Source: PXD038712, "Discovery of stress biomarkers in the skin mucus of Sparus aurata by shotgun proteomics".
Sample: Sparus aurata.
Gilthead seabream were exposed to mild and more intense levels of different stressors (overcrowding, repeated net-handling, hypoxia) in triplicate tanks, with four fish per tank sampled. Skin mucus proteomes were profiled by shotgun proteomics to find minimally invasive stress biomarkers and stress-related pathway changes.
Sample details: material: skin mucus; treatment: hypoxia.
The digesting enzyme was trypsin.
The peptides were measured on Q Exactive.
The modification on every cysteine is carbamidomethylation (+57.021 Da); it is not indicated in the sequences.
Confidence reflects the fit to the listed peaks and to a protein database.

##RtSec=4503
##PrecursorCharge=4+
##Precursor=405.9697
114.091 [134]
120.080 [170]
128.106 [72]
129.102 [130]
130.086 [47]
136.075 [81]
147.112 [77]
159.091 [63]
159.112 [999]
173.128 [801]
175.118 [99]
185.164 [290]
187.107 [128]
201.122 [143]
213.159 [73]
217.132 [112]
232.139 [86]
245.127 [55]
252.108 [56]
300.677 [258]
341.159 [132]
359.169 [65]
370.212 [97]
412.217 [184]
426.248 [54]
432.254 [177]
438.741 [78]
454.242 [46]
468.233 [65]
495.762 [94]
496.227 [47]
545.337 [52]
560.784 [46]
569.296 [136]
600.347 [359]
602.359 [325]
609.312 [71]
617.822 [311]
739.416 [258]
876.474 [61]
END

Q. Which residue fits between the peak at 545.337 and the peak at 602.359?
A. Gap: 57.022 | Match: glycine (G) | Residue mass: 57.021

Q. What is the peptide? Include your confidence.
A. SVTVPFNHHGISIGR [confident, 99%]

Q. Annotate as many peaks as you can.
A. 159.112 = a2, 173.128 = internal VT-CO, 602.359 = y6, 617.822 = y11++, 739.416 = y7, 412.217 = y11+++, 432.254 = y4, 120.080 = imm(F), 201.122 = internal VT, 569.296 = y10++, 187.107 = b2, 217.132 = internal PF-CO, 175.118 = y1, 370.212 = y7++, 495.762 = y9++, 232.139 = y2, 438.741 = y8++, 609.312 = y11-NH3++, 359.169 = internal PFN, 876.474 = y8, 252.108 = internal NH, 245.127 = internal PF, 545.337 = y5, 496.227 = internal PFNH, 560.784 = y10-NH3++